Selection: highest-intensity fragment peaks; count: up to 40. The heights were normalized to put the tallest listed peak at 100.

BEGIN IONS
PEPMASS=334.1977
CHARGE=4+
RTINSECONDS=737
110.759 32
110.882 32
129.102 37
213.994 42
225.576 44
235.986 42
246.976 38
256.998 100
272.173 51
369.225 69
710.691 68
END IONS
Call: KPNATRPVTPPR - 0.60
Measured neutral mass: 1332.762 Da
Labelled peaks:
m/z 272.17: y2+
m/z 369.23: y3+

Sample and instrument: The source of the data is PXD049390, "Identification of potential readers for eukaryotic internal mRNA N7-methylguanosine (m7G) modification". Taxon: Homo sapiens. Sample conditions: strain: HepG2; material: cell lysate; extract: biotinylated RNA probe streptavidin pull-down; fraction: gel band 06. The sample was digested using trypsin. Note that the instrument was Orbitrap Fusion Lumos.